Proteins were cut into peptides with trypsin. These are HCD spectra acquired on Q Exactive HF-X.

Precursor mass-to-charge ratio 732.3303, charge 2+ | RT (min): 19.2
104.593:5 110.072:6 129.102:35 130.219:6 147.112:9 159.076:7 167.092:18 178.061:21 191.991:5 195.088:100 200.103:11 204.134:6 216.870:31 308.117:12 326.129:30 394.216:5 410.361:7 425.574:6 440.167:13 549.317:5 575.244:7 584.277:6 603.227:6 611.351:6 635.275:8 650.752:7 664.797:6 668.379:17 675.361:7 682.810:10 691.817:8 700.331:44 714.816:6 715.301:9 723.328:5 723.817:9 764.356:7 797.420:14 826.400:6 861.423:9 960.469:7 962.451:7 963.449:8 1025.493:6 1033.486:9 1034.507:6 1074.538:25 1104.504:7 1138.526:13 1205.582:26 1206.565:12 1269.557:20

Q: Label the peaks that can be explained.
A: 147.112 (y1); 675.361 (y6); 861.423 (y8); 1138.526 (y10); 1269.557 (y11); 195.088 (b2); 326.129 (b3); 440.167 (b4); 603.227 (b5); 129.102 (y1-H2O); 668.379 (y7-CH4SO); 797.420 (y8-CH4SO); 308.117 (b3-H2O); 650.752 (b12-NH3 2+); 167.092 (a2); 700.331 (prec-CH4SO 2+); 723.328 (prec-H2O 2+); 723.817 (prec-NH3 2+); 110.072 (imm(H))

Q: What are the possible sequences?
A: GHMNYEGPGM(ox)ARK, 0.99

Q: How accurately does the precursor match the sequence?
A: +1.0 ppm, based on a calculated m/z of 732.3296.

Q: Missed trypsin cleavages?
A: The number of missed sites is 1: after R12.

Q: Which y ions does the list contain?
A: y1, y6, y8, y10 and y11.

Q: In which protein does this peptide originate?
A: Serine/threonine-protein kinase WNK1 (Wnk1, P83741), residues 2267 to 2279.